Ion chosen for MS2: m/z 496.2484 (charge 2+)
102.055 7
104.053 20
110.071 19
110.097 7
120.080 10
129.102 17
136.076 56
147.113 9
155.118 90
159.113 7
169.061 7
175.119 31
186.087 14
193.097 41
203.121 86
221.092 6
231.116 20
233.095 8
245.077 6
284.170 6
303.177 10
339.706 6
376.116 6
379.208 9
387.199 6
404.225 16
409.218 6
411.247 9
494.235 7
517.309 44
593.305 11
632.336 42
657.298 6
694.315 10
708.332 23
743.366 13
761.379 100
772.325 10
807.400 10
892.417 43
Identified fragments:
| m/z | ion |
|---|---|
| 102.055 | imm. E |
| 104.053 | imm. M |
| 175.119 | y1 |
| 203.121 | a2 |
| 231.116 | b2 |
| 245.077 | ED internal |
| 303.177 | y2 |
| 376.116 | MED internal |
| 387.199 | y3-NH3 |
| 404.225 | y3 |
| 517.309 | y4 |
| 632.336 | y5 |
| 743.366 | y6-H2O |
| 761.379 | y6 |
| 892.417 | y7 |
Ranking:
* VMEDLTQR 99%
Mass error: +1.8 ppm
Backbone bonds with an ion: 7 of 7
Protein's organism: Drosophila melanogaster

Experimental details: Organism: Drosophila melanogaster. Enzyme: trypsin. Instrument used: Q Exactive. Fragmentation used: HCD.